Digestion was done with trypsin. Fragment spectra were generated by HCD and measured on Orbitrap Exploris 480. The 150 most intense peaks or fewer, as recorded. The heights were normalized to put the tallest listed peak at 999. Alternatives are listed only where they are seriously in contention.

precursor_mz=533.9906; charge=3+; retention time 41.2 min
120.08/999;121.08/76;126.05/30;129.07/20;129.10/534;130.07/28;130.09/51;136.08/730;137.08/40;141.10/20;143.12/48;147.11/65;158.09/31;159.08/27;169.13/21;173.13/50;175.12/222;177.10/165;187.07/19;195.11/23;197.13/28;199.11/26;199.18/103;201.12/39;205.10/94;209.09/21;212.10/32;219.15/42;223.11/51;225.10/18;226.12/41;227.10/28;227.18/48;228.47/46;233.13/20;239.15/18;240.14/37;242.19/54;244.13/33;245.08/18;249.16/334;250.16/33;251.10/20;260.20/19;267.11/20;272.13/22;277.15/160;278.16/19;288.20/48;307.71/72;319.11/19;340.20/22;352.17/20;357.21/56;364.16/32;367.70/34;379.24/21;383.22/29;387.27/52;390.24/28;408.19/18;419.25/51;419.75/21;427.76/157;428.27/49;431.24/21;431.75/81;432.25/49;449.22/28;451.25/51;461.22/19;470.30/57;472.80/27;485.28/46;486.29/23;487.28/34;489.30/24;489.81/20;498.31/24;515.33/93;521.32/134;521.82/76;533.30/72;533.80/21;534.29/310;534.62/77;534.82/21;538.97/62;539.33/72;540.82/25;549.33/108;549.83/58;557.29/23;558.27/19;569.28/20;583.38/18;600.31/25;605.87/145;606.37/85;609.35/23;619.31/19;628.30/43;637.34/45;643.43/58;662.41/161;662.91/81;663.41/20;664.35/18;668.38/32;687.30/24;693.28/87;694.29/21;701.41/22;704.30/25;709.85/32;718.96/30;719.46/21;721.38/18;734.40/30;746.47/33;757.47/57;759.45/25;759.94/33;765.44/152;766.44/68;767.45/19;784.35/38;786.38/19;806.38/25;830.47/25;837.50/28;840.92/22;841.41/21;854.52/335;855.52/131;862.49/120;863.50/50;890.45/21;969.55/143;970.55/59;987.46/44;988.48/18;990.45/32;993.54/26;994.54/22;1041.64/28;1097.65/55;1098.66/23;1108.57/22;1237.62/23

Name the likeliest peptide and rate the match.
1. YLILKDPNKQVIR	0.99

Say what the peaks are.
  136.08 immonium Y
  854.52 y7
  249.16 a2
  175.12 y1
  662.41 y11++
  277.15 b2
  427.76 y7++
  605.87 y10++
  969.55 y8
  855.52 y7 isotope
  549.33 y9++
  515.33 y4
  606.37 y10++ isotope
  662.91 y11++ isotope
  970.55 y8 isotope
  549.83 y9++ isotope
  643.43 y5
  757.47 y6
  470.30 int. ILKD
  357.21 int. LKD
  1097.65 y9
  387.27 y3
  419.25 y7-NH3++
  428.27 y7++ isotope
  288.20 y2
  485.28 y8++
  137.08 immonium Y isotope
  250.16 a2 isotope
  158.09 y1-NH3
  718.96 y12++
  837.50 y7-NH3
  390.24 b3
  540.82 y9-NH3++
  1098.66 y9 isotope
  340.20 int. PNK
  719.46 y12++ isotope
  379.24 y6++
  419.75 y7-NH3++ isotope
  663.41 y11++ 2nd isotope
  278.16 b2 isotope
Apparently also in the isolation window: FGFVDAQKEDMPPEHVRK (4+), giving y1 147.11, b2 205.10, b3 352.17, y5 668.38, y6 765.44, y7 862.49